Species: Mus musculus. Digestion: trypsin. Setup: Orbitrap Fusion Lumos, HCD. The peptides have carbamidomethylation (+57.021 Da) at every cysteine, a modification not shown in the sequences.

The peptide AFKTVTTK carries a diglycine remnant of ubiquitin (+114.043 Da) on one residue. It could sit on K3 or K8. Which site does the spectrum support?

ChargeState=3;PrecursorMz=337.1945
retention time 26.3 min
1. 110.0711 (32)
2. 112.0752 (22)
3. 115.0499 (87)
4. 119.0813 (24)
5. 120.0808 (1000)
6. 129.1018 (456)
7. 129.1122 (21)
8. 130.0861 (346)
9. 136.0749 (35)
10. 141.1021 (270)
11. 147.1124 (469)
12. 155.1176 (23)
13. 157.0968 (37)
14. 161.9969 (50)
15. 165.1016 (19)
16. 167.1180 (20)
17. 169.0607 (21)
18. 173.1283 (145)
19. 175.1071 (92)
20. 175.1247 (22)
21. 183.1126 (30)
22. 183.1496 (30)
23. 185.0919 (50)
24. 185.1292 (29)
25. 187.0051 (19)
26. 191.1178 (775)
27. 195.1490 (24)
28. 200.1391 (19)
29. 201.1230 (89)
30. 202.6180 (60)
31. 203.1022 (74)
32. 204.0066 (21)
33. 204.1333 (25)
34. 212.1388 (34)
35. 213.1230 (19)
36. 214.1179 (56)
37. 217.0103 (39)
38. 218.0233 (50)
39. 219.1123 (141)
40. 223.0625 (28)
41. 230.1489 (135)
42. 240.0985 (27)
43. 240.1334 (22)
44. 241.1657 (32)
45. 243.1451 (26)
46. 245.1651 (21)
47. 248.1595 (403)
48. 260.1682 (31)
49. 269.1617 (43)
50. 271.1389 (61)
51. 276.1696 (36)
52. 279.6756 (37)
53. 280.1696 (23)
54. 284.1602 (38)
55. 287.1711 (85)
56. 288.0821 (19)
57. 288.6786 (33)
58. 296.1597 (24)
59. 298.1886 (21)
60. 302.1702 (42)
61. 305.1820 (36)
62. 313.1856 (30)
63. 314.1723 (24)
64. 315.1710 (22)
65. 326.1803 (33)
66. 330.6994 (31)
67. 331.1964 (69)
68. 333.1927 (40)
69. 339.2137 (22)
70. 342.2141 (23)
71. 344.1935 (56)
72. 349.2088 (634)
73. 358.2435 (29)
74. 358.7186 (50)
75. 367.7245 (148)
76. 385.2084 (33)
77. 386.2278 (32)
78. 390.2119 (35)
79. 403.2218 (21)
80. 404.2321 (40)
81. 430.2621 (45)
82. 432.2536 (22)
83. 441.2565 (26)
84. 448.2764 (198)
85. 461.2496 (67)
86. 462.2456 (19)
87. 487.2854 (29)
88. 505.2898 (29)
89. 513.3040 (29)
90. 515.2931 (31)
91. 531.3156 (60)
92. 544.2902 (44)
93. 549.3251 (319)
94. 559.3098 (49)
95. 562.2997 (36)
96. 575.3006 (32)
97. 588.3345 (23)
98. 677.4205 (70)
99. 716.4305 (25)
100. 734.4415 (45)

The ions y1 at 147.1124, y2 at 248.1595 and y3 at 349.2088 fit K3 and not K8. So it is K3: AFK(+114.04)TVTTK.

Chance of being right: 99%
Fragment ions:
immonium F	120.0808
a2	191.1178
y3	349.2088
y1	147.1124
y1-H2O	129.1018
y2	248.1595
y1-NH3	130.0861
y5	549.3251
y4	448.2764
TV-CO internal	173.1283
b2	219.1123
y2-H2O	230.1489
y3^2	175.1071
TV internal	201.1230
TT internal	203.1022
y3-H2O	331.1964
b3	461.2496
y5-H2O	531.3156
K(+114.04)T internal	344.1935
TT-H2O internal	185.0919
y4-H2O	430.2621
b4-H2O	544.2902
TVT internal	302.1702
TVT-H2O internal	284.1602
b4	562.2997
FK(+114.04) internal	390.2119
K(+114.04)T-H2O internal	326.1803
TV-H2O internal	183.1126
precursor^2	505.2898